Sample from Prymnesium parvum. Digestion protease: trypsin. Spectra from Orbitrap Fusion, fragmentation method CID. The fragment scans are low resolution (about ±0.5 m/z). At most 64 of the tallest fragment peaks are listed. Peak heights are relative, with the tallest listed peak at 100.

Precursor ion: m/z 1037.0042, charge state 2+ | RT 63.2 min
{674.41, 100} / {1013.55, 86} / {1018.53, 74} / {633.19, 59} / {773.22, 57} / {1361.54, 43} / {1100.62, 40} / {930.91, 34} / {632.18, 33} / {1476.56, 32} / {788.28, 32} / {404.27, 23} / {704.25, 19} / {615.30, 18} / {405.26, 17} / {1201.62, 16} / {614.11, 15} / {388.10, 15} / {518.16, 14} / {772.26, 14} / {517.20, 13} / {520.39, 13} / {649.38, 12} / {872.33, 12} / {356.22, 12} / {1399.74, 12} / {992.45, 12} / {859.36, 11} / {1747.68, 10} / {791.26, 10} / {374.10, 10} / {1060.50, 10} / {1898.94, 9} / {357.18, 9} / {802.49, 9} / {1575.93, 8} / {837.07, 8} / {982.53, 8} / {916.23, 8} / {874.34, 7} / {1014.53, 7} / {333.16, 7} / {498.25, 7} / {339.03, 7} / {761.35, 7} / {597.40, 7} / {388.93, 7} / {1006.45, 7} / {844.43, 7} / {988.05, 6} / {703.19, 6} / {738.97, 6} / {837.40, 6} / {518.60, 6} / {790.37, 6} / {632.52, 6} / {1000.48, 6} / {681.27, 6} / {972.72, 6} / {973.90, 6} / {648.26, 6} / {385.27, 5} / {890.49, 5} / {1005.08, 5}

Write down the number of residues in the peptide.
It contains 19 residues.

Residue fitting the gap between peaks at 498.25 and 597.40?
They sit 99.15 apart, and that matches valine (V) (residue mass 99.07).

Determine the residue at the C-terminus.
R, arginine.

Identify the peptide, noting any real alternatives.
VIIGDVDC(cam)TSPGGKPLC(cam)ER
Conf.: firm

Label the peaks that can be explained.
498.25 → b5
597.40 → b6
674.41 → y5
681.27 → y12(2+)
738.97 → y13(2+)
788.28 → y14(2+)
802.49 → y6
837.07 → y15-H2O(2+)
844.43 → a8
859.36 → y7
872.33 → b8
874.34 → y16(2+)
930.91 → y17(2+)
1013.55 → y9
1014.53 → y9 isotope
1060.50 → b10
1100.62 → y10
1201.62 → y11
1361.54 → y12
1399.74 → b14
1476.56 → y13
1575.93 → y14
1747.68 → y16
1898.94 → b18

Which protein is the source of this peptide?
Thioredoxin domain-containing protein (AB1Y20_015108, A0AB34JWW3), residues 70 to 88.

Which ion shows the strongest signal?
m/z 674.41 is assigned as y5, that is, the last 5 residues (PLCER), charge 1+.

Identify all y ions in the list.
y5, y6, y7, y9, y10, y11, y12, y13, y14, y16 and y17.